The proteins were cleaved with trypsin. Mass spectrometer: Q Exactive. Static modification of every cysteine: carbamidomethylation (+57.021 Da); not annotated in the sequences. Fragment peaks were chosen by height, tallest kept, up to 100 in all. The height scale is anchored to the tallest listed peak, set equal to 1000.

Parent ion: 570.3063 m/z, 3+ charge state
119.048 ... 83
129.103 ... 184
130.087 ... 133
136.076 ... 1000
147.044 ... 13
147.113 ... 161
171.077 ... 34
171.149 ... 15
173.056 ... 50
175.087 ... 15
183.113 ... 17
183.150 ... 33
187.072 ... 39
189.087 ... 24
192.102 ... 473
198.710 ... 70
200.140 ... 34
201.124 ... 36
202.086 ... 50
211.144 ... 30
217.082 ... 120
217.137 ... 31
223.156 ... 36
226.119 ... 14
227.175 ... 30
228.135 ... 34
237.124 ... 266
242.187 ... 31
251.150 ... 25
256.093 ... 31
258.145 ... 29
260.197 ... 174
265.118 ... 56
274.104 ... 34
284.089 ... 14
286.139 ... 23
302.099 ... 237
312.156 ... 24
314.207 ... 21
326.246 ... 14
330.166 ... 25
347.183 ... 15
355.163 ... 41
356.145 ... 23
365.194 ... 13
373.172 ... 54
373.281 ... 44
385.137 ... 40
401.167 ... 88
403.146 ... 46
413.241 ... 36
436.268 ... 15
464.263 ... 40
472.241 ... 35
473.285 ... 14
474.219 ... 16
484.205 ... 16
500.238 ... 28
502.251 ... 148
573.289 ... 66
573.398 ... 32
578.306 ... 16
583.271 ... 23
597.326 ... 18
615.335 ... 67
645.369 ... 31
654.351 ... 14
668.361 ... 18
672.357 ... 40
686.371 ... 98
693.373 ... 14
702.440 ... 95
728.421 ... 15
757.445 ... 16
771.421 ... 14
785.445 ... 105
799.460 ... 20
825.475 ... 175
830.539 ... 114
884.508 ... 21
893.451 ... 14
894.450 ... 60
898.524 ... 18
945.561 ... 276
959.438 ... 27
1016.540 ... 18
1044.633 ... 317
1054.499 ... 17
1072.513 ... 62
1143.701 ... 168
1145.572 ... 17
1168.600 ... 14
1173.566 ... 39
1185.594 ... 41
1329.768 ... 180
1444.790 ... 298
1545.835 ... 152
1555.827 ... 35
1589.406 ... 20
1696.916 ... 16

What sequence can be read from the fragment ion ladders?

Precursor m/z 570.3063, charge 3+, neutral mass 1707.897 Da.

y series | from C-terminus | start H2O + H+ (19.018):
y1 147.113: +128.095 = K
y2 260.197: +113.084 = L/I
y3 373.281: +113.084 = L/I
y5 573.398: +200.117 = possibly L/I + S, or T + V
y6 702.440: +129.042 = E
y7 830.539: +128.099 = K
y8 945.561: +115.022 = D
y9 1044.633: +99.072 = V
y10 1143.701: +99.068 = V
y? 1329.768: +186.067 = possibly W, or A + D, or E + G
y? 1444.790: +115.022 = D
y? 1545.835: +101.045 = T
Difference between MH+ and the last y ion: 163.07 = Y

What the steps support is YTD{186.067}VVDKE{200.117}LLK; they leave the rest open. L = Leu or Ile.

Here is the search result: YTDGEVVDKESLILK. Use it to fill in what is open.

186.067 = GE (calculated 186.064)
200.117 = SL (calculated 200.116)
Its calculated mass is 1707.893 Da, and the precursor gives 1707.897.

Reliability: very strong, 99%
Interpreted peaks: 136.076 is imm. Y | 1044.633 is y9 | 1444.790 is y13 | 945.561 is y8 | 237.124 is a2 | 302.099 is DGE internal | 129.103 is y1-H2O | 1329.768 is y12 | 260.197 is y2 | 1143.701 is y10 | 147.113 is y1 | 1545.835 is y14 | 130.087 is y1-NH3 | 217.082 is TD internal | 830.539 is y7 | 702.440 is y6 | 401.167 is DGEV internal | 265.118 is b2 | 373.172 is DKE internal | 173.056 is DG internal | 403.146 is TDGE internal | 373.281 is y3 | 355.163 is DKE-H2O internal | 187.072 is GE internal | 201.124 is SL internal | 472.241 is VDKE internal | 274.104 is TDG internal | 573.398 is y5 | 256.093 is TDG-H2O internal | 242.187 is y2-H2O | 227.175 is LI internal | 258.145 is KE internal | 330.166 is ESL internal | 189.087 is TD-CO internal | 312.156 is ESL-H2O internal | 286.139 is GEV internal | 314.207 is SLI internal | 183.113 is SL-H2O internal | 284.089 is DGE-H2O internal | 473.285 is y8++
Further peaks fit a co-eluting peptide: HLNVVEEEIDRLNK (3+), giving 251.150 is b2 | 365.194 is b3 | 464.263 is b4 | 645.369 is y5 | 1016.540 is y8